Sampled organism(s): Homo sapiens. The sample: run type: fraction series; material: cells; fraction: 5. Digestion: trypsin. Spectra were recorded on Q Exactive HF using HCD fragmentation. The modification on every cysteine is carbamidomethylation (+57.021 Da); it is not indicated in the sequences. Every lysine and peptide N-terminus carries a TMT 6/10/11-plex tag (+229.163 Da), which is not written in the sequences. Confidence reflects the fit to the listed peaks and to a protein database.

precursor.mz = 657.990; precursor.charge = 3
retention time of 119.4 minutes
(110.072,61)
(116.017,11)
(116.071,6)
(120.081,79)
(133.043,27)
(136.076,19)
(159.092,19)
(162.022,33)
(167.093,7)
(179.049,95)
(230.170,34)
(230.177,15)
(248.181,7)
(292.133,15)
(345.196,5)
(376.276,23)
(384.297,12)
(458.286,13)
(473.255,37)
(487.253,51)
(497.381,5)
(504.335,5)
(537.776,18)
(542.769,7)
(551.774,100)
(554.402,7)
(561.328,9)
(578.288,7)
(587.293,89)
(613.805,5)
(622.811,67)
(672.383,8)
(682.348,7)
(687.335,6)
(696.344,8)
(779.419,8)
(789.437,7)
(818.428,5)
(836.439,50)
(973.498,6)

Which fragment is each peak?
  179.049 y(1)+ +C
  292.133 y(2)+ +L
  458.286 b(2)+ +ID
  779.419 b(5)+ +YGT
  836.439 b(6)+ +G
  973.498 b(7)+ +H
  487.253 b(7)++
  551.774 b(8)++ +E
  587.293 b(9)++ +A
  622.811 b(10)++ +A
  696.344 b(11)++ +F
  818.428 b(6)-H2O+
  542.769 b(8)-H2O++
  578.288 b(9)-H2O++
  613.805 b(10)-H2O++
  687.335 b(11)-H2O++
  110.072 H immonium
  120.081 F immonium
  133.043 C(cam) immonium
  136.076 Y immonium
  230.170 intact tag

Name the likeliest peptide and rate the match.
IDYGTGHEAAFAAFLC - near certain

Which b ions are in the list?
b2, b5, b6, b7, b8, b9, b10 and b11.

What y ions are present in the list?
y1 and y2.